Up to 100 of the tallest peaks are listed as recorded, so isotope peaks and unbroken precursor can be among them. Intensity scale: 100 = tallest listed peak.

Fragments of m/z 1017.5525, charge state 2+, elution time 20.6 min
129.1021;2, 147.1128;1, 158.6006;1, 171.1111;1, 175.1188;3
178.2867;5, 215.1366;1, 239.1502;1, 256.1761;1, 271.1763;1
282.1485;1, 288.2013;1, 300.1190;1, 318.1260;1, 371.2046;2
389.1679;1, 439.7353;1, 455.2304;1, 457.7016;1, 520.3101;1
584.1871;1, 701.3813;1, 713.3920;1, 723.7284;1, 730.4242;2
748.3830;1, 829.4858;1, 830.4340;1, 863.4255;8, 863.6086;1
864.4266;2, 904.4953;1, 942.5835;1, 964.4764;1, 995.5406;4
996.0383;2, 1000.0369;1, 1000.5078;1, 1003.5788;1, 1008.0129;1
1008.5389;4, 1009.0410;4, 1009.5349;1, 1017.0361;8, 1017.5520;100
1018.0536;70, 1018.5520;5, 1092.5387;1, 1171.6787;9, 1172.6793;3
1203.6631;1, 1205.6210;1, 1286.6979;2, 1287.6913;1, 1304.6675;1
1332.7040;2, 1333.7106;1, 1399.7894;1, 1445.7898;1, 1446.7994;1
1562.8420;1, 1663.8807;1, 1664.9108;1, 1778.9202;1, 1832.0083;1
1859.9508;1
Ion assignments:
175.1188 → y1 +R
288.2013 → y2 +I
730.4242 → y7
829.4858 → y8 +V
942.5835 → y9 +I
1171.6787 → y11 +TQ
1286.6979 → y12 +D
1399.7894 → y13 +L
1562.8420 → y14 +Y
1663.8807 → y15 +T
1778.9202 → y16 +D
256.1761 → b2 +VR
371.2046 → b3 +D
863.4255 → b7
964.4764 → b8 +T
1092.5387 → b9 +Q
1205.6210 → b10 +I
1304.6675 → b11 +V
1859.9508 → b17
271.1763 → y2-NH3
713.3920 → y7-NH3
239.1502 → b2-NH3
455.2304 → b4-NH3
1008.5389 → parent-H2O++
1017.5520 → parent++
864.4266 → b7 M+1
1009.0410 → parent-H2O++ M+1
1009.5349 → parent-H2O++ M+2
1018.0536 → parent++ M+1
1018.5520 → parent++ M+2
1172.6793 → y11 M+1
1287.6913 → y12 M+1
Putative IDs:
1) VRDTYLDTQIVGQTGVIR (prob. 99%)
Mods: none
Elemental formula: C88H148N26O29
Calculated mass: 2033.0906 Da
Error: -0.1 ppm
Organism: Mus musculus
Measured neutral mass: 2033.090 Da
Order not shown by the fragments: V1-R2, G12-V16

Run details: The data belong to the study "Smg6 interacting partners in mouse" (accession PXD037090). Species sampled: Mus musculus. The sample: material: chromatoid body from testis; genotype: Smg6 germ-cell conditional knockout (Ngn3-Cre); extract: DDX4 immunoprecipitation (chromatoid body isolation). Peptides were produced with trypsin as the protease. For these measurements the instrument was LTQ Orbitrap Elite and fragmentation was done by HCD.